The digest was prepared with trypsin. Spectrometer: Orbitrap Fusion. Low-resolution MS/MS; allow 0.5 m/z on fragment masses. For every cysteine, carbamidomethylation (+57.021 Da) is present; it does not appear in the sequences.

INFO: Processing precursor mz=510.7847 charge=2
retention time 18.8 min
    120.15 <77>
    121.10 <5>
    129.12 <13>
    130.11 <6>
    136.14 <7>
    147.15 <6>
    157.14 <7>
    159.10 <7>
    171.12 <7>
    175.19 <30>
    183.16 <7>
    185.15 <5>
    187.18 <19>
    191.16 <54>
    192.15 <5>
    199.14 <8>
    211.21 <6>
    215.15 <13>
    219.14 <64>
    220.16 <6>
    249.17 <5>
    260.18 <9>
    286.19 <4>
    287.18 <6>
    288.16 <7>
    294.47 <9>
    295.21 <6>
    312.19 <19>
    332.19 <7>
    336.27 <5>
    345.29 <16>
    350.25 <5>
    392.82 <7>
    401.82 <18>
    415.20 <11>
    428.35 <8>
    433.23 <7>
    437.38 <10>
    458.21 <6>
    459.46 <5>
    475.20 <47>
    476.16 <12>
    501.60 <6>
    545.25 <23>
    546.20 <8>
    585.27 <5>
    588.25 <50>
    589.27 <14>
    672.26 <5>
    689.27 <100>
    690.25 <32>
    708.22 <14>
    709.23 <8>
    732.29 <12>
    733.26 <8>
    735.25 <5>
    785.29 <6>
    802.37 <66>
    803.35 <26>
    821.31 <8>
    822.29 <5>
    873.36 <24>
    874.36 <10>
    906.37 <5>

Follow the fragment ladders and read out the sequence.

Taking the precursor at m/z 510.7847 with its charge of 2+, we get a neutral mass of 1019.555 Da.

y series, C-terminal residue first, counted from water plus a proton (19.018):
y1 175.19: +156.17 = R
y2 312.19: +137.00 = H
y3 475.20: +163.01 = Y
y4 588.25: +113.05 = L/I
y5 689.27: +101.02 = T
y6 802.37: +113.10 = L/I
y7 873.36: +70.99 = A
Gap between the last y ion and the whole peptide (MH+): 147.20 = F

From the N-terminus, the b series, with one proton (1.007) as its origin:
b2 219.14: +218.13 = a gap consistent with A + F, or A + M(+15.99), or M + S
b3 332.19: +113.05 = L/I
b4 433.23: +101.04 = T

Match: FALTIYHR, calculated mass 1019.555 Da. The masses do not tell L from I, so that choice is not read from the ladders.

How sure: 0.99
Marked peaks:
136.14 imm Y
157.14 y1-H2O
175.19 y1
191.16 a2
219.14 b2
312.19 y2
332.19 b3
345.29 y5++
401.82 y6++
415.20 b4-H2O
433.23 b4
437.38 y7++
458.21 y3-NH3
475.20 y3
476.16 y3 M+1
588.25 y4
589.27 y4 M+1
672.26 y5-NH3
689.27 y5
690.25 y5 M+1
785.29 y6-NH3
802.37 y6
803.35 y6 M+1
873.36 y7
874.36 y7 M+1